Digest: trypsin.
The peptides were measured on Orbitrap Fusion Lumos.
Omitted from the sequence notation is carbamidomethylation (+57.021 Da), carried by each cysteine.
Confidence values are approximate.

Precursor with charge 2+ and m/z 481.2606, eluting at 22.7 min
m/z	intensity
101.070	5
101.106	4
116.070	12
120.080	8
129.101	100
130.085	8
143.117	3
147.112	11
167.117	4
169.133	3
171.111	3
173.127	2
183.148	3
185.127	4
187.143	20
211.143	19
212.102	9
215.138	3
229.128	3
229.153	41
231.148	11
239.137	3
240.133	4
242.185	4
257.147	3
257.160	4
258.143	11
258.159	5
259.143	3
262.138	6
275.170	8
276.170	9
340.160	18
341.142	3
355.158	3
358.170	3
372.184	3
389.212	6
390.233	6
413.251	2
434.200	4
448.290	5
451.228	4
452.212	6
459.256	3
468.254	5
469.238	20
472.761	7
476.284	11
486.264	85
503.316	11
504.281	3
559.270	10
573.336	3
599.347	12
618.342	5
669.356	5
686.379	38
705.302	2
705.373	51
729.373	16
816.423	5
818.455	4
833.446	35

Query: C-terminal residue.
K (lysine).

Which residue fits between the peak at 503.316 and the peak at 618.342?
The difference is 115.026, which corresponds to aspartate (D), residue mass 115.027.

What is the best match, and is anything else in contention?
[+42.0106]-TISDLKDK (85%)

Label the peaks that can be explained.
101.106 imm K; 116.070 a1+; 129.101 y1-H2O+; 130.085 y1-NH3+; 147.112 y1+; 229.153 a2+; 239.137 b2-H2O+; 257.147 b2+; 262.138 y2+; 390.233 y3+; 503.316 y4+; 618.342 y5+; 705.373 y6+; 818.455 y7+